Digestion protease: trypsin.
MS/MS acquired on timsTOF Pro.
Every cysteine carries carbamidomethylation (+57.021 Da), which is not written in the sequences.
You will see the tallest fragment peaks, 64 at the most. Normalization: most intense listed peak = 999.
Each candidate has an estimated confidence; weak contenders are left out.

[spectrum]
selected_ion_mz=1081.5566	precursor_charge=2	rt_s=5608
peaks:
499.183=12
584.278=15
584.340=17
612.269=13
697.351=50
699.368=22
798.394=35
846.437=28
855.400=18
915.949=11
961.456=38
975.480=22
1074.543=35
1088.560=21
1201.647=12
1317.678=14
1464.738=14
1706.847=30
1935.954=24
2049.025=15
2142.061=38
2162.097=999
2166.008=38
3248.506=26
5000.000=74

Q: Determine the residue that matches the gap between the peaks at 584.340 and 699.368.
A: Peak-to-peak difference 115.028; matches aspartate (D), residue mass 115.027.

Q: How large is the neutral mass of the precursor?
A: First m/z − 1.00728, then × 2: 2161.099 Da.

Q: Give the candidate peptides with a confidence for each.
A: ILNDKDFEILYTPFFMR
Certainty: confident

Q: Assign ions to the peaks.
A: 584.340 -> b5, 697.351 -> y5, 699.368 -> b6, 798.394 -> y6, 846.437 -> b7, 961.456 -> y7, 975.480 -> b8, 1074.543 -> y8, 1088.560 -> b9, 1201.647 -> b10, 1706.847 -> y13, 2049.025 -> y16, 2162.097 -> precursor

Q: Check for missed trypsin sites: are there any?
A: The enzyme failed to cut after K5, giving a count of 1.